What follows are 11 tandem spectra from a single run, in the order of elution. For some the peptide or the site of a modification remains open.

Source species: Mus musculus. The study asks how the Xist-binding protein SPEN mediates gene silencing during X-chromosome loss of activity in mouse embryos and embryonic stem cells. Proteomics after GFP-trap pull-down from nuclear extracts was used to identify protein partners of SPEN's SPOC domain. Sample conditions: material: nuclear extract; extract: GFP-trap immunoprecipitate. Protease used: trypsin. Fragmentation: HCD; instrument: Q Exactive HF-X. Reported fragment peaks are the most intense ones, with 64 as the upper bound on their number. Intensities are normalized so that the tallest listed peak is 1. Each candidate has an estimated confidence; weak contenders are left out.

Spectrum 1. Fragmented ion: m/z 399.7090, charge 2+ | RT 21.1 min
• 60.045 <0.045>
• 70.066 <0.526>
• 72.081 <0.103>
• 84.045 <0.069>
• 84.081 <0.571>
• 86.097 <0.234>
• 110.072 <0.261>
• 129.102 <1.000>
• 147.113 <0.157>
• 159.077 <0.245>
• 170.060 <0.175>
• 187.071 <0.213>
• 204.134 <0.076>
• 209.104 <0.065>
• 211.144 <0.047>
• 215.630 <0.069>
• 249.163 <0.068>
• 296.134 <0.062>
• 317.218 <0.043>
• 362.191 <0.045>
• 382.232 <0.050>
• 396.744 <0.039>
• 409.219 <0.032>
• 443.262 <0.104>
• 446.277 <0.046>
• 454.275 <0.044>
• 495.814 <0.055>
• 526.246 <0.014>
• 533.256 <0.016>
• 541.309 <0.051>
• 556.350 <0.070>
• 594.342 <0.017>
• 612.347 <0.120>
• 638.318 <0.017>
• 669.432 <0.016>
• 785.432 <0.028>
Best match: GEASHLGK
Confidence in the match: secure
Modifications: none; Monoisotopic mass: 797.4032 Da; Observed mass: 797.403 Da; Specificity: one end was not made by the enzyme
Ion assignments:
immonium S 60.045
immonium E-H2O 84.045
immonium K-NH3 84.081
immonium L/I 86.097
immonium H 110.072
y1-H2O 129.102
y1 147.113
a2 159.077
b2 187.071
y2 204.134
internal ASH 296.134
y3 317.218
y7-H2O^2 362.191
internal ASHL 409.219
y4 454.275
y5 541.309
y6 612.347

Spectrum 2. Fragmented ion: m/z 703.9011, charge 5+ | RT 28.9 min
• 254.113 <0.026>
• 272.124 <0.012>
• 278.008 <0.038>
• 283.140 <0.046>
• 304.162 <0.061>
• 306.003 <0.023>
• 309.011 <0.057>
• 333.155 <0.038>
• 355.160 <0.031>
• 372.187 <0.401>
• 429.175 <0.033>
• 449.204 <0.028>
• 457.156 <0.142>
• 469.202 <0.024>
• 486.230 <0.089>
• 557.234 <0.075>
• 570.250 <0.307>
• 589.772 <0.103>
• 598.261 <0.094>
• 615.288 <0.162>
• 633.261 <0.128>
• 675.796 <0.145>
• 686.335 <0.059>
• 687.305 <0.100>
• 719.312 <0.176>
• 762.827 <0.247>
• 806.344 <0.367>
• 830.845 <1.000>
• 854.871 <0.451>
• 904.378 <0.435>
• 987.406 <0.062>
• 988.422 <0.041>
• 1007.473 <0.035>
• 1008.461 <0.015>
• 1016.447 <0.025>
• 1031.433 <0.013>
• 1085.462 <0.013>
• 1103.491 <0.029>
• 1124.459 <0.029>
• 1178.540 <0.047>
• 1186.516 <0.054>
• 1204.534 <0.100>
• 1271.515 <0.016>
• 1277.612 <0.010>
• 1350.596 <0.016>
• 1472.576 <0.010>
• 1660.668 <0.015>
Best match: TSGSGFHREGSTPEDDFPSSSGN(+0.98)GNKASNSSEER
Confidence in the match: probable
Modifications: deamidation on N23; Monoisotopic mass: 3514.4741 Da; Taxon: Mus musculus; Observed mass: 3514.469 Da
Ion assignments:
internal PSS-H2O 254.113
internal PSS 272.124
y2 304.162
internal PEDD 457.156
y17^3 570.250
y11^2 589.772
y13^2 675.796
y14^2 719.312
y15^2 762.827
y16^2 806.344
b16^2 830.845
y17^2 854.871
b17^2 904.378
b19-H2O^2 987.406
y9 1007.473
b10 1016.447
b11 1103.491
y11 1178.540
b12-H2O 1186.516
b12 1204.534
y13 1350.596
b16 1660.668

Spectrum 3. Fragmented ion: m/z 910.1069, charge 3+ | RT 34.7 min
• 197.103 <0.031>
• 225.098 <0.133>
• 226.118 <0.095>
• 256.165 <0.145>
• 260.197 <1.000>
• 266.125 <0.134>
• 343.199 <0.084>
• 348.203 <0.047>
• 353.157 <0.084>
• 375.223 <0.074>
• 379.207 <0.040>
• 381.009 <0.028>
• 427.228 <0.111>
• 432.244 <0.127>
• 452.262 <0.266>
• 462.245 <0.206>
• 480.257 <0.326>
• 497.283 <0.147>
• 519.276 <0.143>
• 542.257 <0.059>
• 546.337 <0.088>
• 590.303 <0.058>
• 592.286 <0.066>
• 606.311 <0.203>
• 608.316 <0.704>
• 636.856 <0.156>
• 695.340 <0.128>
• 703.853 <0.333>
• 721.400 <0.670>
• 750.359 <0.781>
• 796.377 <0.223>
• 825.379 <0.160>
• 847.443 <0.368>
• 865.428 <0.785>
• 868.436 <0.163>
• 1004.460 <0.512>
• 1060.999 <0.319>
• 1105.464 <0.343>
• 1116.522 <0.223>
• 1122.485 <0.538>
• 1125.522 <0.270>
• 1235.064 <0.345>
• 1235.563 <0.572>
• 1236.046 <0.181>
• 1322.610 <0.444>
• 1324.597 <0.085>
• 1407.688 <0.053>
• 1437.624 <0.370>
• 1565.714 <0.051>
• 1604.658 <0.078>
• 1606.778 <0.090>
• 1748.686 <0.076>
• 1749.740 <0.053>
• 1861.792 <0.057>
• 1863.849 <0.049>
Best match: AALSHQLGSPSNKDSLQEN(+0.98)GSSSGDLK
Confidence in the match: probable
Next best: AALSHQLGSPSNKDSLQ(+0.98)ENGSSSGDLK [outside chance]
Modifications: deamidation on N19; Monoisotopic mass: 2727.2947 Da; Taxon: Mus musculus; Observed mass: 2727.299 Da
Ion assignments (first sequence):
internal SH-CO 197.103
internal SH 225.098
b3 256.165
y2 260.197
internal HQ 266.125
b4 343.199
internal SHQ 353.157
y3 375.223
internal HQL 379.207
internal PSNK 427.228
y4 432.244
a5 452.262
b5-H2O 462.245
b5 480.257
y5 519.276
internal PSNKD 542.257
b6-H2O 590.303
y6 606.311
b6 608.316
b14-NH3^2 695.340
b14^2 703.853
b7 721.400
y8 750.359
b9-H2O 847.443
y20^2 1004.460
y21^2 1060.999
y11-NH3 1105.464
y22-NH3^2 1116.522
y11 1122.485
b25^2 1235.064
y12 1235.563
y13 1322.610
y14 1437.624
y15 1565.714
y18 1863.849

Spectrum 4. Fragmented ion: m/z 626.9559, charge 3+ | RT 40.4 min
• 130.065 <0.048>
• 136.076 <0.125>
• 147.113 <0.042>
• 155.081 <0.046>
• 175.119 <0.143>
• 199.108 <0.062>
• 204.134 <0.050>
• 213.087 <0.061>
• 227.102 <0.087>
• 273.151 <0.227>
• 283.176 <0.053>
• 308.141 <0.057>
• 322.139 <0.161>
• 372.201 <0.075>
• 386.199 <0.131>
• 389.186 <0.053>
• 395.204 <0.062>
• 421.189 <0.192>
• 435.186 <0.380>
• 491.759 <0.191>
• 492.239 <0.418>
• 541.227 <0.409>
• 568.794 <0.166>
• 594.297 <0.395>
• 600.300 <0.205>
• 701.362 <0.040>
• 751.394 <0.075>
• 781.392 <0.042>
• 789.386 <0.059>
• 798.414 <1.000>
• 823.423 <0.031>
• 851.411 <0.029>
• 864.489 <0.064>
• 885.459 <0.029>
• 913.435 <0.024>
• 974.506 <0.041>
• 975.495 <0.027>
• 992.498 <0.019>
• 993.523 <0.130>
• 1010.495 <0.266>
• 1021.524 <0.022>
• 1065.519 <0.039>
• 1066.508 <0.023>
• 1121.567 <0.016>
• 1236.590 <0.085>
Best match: RYRS(+79.97)PEPDPYLSYR
Confidence in the match: probable
Modifications: phosphorylation on S4; Monoisotopic mass: 1877.8462 Da; Taxon: Mus musculus; Observed mass: 1877.846 Da
Ion assignments:
immonium Y 136.076
y1 175.119
internal PE-CO 199.108
internal PD 213.087
internal PE 227.102
b4-H3PO4^2 273.151
b4^2 322.139
b6-H3PO4^2 386.199
b6^2 435.186
b8-H3PO4^2 492.239
b8^2 541.227
prec-H3PO4^3 594.297
y5 701.362
y6-NH3 781.392
y6 798.414
y7 913.435
y8 1010.495
y10 1236.590

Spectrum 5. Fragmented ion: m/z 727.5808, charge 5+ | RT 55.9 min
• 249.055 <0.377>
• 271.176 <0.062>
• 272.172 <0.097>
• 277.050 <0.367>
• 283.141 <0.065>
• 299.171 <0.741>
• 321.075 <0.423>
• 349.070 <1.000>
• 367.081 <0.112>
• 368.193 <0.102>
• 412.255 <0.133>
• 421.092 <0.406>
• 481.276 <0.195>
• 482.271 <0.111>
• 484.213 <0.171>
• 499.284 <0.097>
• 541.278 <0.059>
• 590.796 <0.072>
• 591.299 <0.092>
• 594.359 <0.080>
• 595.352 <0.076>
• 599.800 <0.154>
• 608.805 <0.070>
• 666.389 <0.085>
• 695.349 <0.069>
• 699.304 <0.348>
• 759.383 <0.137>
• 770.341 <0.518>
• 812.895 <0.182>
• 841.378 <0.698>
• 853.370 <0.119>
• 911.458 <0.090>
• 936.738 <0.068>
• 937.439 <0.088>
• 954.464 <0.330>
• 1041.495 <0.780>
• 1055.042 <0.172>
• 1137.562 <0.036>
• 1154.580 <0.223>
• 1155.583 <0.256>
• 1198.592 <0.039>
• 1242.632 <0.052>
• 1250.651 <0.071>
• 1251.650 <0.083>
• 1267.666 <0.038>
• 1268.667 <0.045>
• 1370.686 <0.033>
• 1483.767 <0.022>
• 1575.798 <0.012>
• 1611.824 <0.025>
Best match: HRPEAPAPSVSSPPLPTAEVQLQSAEISKEPEPR picked at isotope +2
Confidence in the match: probable
Modifications: none; Monoisotopic mass: 3630.8642 Da; Taxon: Mus musculus; Observed mass: 3632.868 Da (M+2 peak)
Ion assignments:
y2 272.172
b5 591.299
b12-H2O^2 599.800
b12^2 608.805
b7 759.383
y16-H2O^2 911.458
y19^2 1055.042
y10 1155.583
b12-H2O 1198.592
y11 1242.632
y12 1370.686
y13 1483.767
y14 1611.824

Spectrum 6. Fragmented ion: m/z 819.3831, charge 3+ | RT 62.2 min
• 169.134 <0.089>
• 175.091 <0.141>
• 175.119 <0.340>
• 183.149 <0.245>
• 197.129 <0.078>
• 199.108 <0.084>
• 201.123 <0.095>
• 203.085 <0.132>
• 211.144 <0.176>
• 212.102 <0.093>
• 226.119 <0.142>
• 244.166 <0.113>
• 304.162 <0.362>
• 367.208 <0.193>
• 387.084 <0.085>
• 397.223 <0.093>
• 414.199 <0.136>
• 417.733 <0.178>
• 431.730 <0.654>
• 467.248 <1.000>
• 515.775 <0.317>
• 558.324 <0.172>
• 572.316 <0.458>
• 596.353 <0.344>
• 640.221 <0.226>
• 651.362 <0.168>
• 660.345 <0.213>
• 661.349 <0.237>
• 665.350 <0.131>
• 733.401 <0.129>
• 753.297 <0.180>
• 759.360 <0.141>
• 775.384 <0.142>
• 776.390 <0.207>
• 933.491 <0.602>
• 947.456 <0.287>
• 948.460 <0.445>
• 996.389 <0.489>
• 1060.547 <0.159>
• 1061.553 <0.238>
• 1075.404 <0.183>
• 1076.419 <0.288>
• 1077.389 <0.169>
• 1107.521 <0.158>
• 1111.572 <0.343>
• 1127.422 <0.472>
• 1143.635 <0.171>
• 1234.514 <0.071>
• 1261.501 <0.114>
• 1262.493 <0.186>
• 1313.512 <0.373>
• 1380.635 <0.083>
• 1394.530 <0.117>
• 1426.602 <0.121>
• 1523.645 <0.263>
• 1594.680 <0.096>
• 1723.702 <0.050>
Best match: RTPLQHEAPLWMDQLCT(-18.01)GCM(+15.99)K
Confidence in the match: favoured
Observed mass: 2455.127 Da
Ion assignments:
internal PL-CO 183.149
internal TP 199.108
internal PL 211.144
b6^2 367.208
internal PLW 397.223
b7^2 431.730
b8^2 467.248
b9^2 515.775
b10^2 572.316
b5 596.353
y6 640.221
b11^2 665.350
b6 733.401
y7 753.297
b8 933.491
y9 996.389
y10 1127.422
b10 1143.635
y11 1313.512
y12 1426.602
y13 1523.645
y14 1594.680
y15 1723.702

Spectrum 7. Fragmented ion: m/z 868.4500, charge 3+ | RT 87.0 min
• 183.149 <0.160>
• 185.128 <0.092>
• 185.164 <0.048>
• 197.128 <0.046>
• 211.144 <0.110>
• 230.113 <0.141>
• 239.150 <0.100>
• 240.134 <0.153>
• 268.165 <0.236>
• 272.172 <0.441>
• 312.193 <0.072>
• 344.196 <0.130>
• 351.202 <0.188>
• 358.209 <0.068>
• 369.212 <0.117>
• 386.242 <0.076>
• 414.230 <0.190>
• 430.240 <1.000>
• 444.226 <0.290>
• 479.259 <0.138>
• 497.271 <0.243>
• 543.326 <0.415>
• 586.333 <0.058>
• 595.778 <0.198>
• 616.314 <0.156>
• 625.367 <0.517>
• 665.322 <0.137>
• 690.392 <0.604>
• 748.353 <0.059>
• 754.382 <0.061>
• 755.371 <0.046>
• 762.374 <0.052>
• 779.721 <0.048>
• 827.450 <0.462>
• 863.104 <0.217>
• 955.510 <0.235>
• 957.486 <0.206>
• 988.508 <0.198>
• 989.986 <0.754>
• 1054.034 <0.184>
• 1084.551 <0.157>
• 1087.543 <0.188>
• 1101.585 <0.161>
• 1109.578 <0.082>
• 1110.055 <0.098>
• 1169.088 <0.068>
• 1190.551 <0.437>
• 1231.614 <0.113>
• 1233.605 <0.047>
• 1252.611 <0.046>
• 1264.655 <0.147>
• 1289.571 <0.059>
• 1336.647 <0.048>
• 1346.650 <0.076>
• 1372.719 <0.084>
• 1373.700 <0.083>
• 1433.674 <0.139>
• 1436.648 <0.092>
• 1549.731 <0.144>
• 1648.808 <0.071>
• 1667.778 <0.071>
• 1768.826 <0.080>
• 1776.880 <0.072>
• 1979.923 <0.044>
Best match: PGLTQKPITSFSDFEQHFLPASR
Confidence in the match: secure
Modifications: none; Monoisotopic mass: 2602.3180 Da; Taxon: Mus musculus; Observed mass: 2602.328 Da; Specificity: one end was not made by the enzyme
Ion assignments:
internal PI-CO 183.149
internal PI 211.144
internal TQ 230.113
b3 268.165
internal PIT 312.193
b4-H2O 351.202
internal TQK 358.209
b4 369.212
y7^2 414.230
y4 430.240
b5-H2O 479.259
b5 497.271
y5 543.326
y10^2 616.314
b6 625.367
y6 690.392
y7 827.450
y8 955.510
y17^2 989.986
y18^2 1054.034
y9 1084.551
b19^2 1087.543
y10 1231.614
y11 1346.650
b13 1372.719
y12 1433.674
b15 1648.808
y14 1667.778
y15 1768.826
b16 1776.880

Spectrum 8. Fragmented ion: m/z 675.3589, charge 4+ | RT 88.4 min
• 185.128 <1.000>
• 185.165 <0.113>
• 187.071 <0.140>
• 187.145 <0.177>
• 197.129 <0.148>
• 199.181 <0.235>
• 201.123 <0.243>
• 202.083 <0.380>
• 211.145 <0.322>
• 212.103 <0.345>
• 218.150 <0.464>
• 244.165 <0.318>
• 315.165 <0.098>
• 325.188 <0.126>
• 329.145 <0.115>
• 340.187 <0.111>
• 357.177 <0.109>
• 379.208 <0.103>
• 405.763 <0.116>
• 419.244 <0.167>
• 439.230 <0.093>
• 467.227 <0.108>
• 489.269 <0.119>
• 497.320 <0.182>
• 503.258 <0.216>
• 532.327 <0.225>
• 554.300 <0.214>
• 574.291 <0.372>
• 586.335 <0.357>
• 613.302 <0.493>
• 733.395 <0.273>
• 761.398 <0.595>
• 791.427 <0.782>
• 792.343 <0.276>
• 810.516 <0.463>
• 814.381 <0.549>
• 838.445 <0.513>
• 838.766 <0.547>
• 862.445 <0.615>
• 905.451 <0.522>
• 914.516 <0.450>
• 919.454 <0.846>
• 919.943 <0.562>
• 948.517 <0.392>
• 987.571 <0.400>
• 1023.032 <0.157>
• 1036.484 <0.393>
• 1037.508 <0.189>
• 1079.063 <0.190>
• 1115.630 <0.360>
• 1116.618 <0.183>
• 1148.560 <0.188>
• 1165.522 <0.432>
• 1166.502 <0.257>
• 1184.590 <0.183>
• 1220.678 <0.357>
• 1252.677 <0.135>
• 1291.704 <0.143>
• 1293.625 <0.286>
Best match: IAAGEVIQRPANAIKEMIENCLDAK picked at isotope +1
Confidence in the match: probable
Modifications: none; Monoisotopic mass: 2696.3990 Da; Taxon: Mus musculus; Observed mass: 2697.406 Da (M+1 peak)
Ion assignments:
b2 185.128
y2-NH3 201.123
y2 218.150
y3-H2O 315.165
internal AAGE 329.145
internal IEN 357.177
internal VIQR 497.320
y7 792.343
y23^3 838.445
y8 905.451
y9 1036.484
y19^2 1079.063
y10 1165.522
y21-NH3^2 1184.590
b12 1220.678
b13 1291.704
y11 1293.625

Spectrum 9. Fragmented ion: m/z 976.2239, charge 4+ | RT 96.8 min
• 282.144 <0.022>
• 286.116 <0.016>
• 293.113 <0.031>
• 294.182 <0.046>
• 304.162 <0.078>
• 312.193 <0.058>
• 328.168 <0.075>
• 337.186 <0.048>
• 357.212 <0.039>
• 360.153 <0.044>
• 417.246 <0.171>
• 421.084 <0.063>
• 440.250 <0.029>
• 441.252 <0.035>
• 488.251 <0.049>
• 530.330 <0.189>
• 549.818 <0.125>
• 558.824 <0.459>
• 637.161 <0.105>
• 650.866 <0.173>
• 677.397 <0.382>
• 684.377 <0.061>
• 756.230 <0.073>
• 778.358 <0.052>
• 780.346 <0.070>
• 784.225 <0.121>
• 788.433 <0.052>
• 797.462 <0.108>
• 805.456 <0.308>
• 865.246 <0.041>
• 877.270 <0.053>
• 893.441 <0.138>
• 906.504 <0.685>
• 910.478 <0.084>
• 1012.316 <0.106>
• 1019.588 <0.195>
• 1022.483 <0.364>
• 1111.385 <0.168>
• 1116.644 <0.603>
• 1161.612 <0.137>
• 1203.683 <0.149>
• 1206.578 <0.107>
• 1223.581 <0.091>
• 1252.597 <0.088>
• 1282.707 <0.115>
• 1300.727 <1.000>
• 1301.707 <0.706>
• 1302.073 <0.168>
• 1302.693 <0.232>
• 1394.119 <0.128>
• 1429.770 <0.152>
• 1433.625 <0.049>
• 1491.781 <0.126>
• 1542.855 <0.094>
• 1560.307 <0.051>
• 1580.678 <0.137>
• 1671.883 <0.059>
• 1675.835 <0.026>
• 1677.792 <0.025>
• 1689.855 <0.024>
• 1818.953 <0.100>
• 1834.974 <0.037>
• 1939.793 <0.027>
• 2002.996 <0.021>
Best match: FSCTDCE(-18.01)PM(+15.99)VIDKLPFDKYELEPSPLTQFILER
Confidence in the match: outside chance
Next best: FS(-18.01)CTDCEPM(+15.99)VIDKLPFDKYELEPSPLTQFILER [outside chance]; FSCTD(-18.01)CEPM(+15.99)VIDKLPFDKYELEPSPLTQFILER [outside chance]; FSCT(-18.01)DCEPM(+15.99)VIDKLPFDKYELEPSPLTQFILER [outside chance]
Taxon: Mus musculus; Observed mass: 3900.866 Da
Ion assignments (first sequence):
internal PSP 282.144
internal YE 293.113
internal PLT-H2O 294.182
y2 304.162
internal PLT 312.193
internal IDK 357.212
internal PFD 360.153
y3 417.246
internal PLTQ 440.250
internal PFDK 488.251
y4 530.330
y9-H2O^2 549.818
y9^2 558.824
y11^2 650.866
y5 677.397
y6-NH3 788.433
y6 805.456
y7 906.504
b9 1012.316
y8 1019.588
b10 1111.385
y9 1116.644
y19^2 1161.612
y10 1203.683
y11-H2O 1282.707
y11 1300.727
y12 1429.770
b25-NH3^2 1433.625
y13 1542.855
b14 1580.678
y14 1671.883
y15 1834.974

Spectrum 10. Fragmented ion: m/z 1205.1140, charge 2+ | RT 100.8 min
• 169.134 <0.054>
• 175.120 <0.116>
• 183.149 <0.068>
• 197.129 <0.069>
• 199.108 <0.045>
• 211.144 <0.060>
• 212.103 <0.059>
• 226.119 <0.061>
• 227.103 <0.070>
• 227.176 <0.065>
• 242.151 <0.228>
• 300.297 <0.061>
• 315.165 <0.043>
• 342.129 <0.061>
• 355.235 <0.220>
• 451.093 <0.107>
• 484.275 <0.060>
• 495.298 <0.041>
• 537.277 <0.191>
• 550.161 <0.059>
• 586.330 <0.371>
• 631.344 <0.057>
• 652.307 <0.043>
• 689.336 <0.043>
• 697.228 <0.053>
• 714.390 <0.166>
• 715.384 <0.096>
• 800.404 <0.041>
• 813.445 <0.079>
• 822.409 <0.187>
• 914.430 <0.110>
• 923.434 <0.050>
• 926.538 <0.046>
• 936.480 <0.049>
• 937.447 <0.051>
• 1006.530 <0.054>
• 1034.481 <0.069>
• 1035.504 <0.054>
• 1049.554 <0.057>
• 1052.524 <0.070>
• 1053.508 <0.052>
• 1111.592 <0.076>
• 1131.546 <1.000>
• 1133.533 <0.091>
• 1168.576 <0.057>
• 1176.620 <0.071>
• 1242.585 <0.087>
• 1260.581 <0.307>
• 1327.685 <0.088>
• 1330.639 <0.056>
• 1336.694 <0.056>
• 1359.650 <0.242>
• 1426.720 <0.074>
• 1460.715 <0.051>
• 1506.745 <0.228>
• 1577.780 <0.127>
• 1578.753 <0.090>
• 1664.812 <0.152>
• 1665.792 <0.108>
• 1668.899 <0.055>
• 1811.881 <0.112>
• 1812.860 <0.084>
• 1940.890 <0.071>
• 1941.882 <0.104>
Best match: LQLIEFSAFVEPPDAVDSFQR picked at isotope +1
Confidence in the match: secure
Modifications: none; Monoisotopic mass: 2407.2060 Da; Taxon: Mus musculus; Observed mass: 2408.213 Da (M+1 peak)
Ion assignments:
y1 175.120
internal EP-CO 199.108
internal EP 227.103
internal LI 227.176
b2 242.151
b3 355.235
internal QLIE 484.275
y4 537.277
y5 652.307
b7-H2O 813.445
y7 822.409
y8 937.447
y9 1034.481
b9 1049.554
y10 1131.546
y11-H2O 1242.585
y11 1260.581
y12 1359.650
y13 1506.745
y14 1577.780
y15 1664.812
y16 1811.881
y17 1940.890
y17 iso1 1941.882

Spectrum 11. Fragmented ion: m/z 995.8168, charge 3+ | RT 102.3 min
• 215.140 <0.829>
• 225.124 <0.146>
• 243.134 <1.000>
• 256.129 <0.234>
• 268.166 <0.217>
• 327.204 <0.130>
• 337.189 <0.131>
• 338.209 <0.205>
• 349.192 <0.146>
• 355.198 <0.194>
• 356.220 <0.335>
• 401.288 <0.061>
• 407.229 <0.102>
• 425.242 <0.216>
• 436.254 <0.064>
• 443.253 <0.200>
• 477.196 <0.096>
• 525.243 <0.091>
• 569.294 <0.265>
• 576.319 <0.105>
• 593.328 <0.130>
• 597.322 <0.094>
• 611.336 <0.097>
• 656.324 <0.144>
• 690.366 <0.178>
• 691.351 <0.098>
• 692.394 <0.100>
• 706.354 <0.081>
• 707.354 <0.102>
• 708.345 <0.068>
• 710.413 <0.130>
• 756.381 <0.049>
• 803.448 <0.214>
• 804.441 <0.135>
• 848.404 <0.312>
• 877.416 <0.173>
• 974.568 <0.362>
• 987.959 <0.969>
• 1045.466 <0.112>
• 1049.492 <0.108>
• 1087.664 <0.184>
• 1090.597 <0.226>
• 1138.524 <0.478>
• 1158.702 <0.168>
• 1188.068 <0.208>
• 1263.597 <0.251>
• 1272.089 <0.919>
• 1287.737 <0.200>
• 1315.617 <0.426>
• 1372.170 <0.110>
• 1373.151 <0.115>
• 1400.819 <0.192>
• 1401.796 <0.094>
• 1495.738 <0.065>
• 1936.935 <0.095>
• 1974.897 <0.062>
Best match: ELLSPAVSVDPASWNQYTSVLNGGLAMK plus a calcium ion in place of two protons (+37.947 Da), site not determined
Confidence in the match: probable
Taxon: Mus musculus; Observed mass: 2984.429 Da
Ion assignments:
a2 215.140
b2-H2O 225.124
b2 243.134
internal SPA 256.129
internal PAV 268.166
internal VLN 327.204
b3-H2O 338.209
y3 349.192
internal SPAV 355.198
b3 356.220
b4-H2O 425.242
b4 443.253
y6 576.319
b6-H2O 593.328
b6 611.336
y7 690.366
y13^2 691.351
b7-H2O 692.394
b7 710.413
y8 803.448
y25^3 877.416
y19^2 1045.466
b10 1049.492
y11 1090.597
y21^2 1138.524
y22^2 1188.068
y24-NH3^2 1263.597
y24^2 1272.089
y25^2 1315.617
y26^2 1372.170
y14 1495.738
y18 1936.935